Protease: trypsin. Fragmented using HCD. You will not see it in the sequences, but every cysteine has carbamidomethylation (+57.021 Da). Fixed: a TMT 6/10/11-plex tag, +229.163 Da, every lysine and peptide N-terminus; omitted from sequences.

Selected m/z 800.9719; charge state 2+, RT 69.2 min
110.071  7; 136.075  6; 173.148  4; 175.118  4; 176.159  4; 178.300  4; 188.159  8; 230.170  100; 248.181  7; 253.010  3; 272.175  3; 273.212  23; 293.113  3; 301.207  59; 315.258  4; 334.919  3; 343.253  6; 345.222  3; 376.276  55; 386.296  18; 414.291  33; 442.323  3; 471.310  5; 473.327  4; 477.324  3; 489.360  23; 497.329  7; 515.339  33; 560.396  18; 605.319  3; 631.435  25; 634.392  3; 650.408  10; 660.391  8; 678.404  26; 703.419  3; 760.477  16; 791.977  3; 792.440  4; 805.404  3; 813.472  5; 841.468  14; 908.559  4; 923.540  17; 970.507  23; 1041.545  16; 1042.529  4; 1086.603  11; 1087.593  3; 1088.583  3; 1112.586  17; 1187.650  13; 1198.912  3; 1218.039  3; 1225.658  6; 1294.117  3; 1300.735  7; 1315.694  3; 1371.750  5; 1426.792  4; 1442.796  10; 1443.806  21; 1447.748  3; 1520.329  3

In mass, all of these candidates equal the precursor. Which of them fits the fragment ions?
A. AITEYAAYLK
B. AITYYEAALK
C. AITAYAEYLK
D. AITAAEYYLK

Answer: B
How many b and y ions does each candidate match? 10 for A, 18 for B, 10 for C and 10 for D.

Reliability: very high, 99%
Interpreted peaks:
Y immonium	136.08
intact tag	230.17
a_1	273.21
int. YE	293.11
b_1	301.21
y_1	376.28
a_2	386.30
b_2	414.29
y_2	489.36
b_3-H2O	497.33
b_3	515.34
y_3	560.40
y_4	631.44
a_4	650.41
b_4-H2O	660.39
b_4	678.40
y_5	760.48
a_5	813.47
b_5	841.47
y_6	923.54
b_6	970.51
b_7	1041.55
y_7	1086.60
b_8	1112.59
y_8	1187.65
b_9	1225.66
y_9	1300.74